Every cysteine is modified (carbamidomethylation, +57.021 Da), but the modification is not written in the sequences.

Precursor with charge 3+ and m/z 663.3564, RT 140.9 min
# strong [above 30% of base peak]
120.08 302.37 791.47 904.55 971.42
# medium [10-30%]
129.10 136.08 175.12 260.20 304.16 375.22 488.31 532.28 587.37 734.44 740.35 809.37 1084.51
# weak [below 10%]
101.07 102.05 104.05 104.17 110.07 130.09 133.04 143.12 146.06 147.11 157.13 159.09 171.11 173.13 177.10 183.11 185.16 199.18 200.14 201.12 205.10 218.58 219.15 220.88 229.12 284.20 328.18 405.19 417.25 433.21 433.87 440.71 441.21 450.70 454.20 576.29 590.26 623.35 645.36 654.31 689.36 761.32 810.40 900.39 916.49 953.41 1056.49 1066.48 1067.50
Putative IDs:
1. (pyro)-QVGNKTECALLGFVLDLK, 0.99
Modifications: cyclisation to pyroglutamate on the N-terminus; Calculated monoisotopic mass: 1987.0448 Da; Precursor mass error: +1.3 ppm; Cleavages seen: 11 of 17; Source protein: Calcium-transporting ATPase (Atp2b3, Q0VF55); Measured neutral mass: 1987.047 Da
Peak identities: 791.47 (y7), 120.08 (imm F), 904.55 (y8), 971.42 (b9), 260.20 (y2), 488.31 (y4), 304.16 (GFV internal), 375.22 (y3), 129.10 (y1-18), 734.44 (y6), 1084.51 (b10), 740.35 (b7), 587.37 (y5), 147.11 (y1), 953.41 (b9-18), 143.12 (LG-28 internal), 183.11 (a2), 900.39 (b8), 171.11 (LG internal), 417.25 (LGFV internal), 328.18 (VLD internal), 133.04 (imm C(cam)), 450.70 (b8^2), 205.10 (GF internal), 201.12 (LD-28 internal), 1066.48 (b10-18), 1067.50 (b10-18 iso1), 229.12 (LD internal), 102.05 (imm E), 101.07 (imm Q), 130.09 (y1-17), 284.20 (LLG internal), 177.10 (GF-28 internal)

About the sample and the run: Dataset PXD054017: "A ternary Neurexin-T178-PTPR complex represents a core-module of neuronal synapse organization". The study's record names Mus musculus and Rattus norvegicus. Recorded for this sample: material: brain membrane fraction; treatment: none (input membranes); method: Q Exactive HF-X, HCD top25. The proteins underwent trypsin digestion. Frag. method: HCD.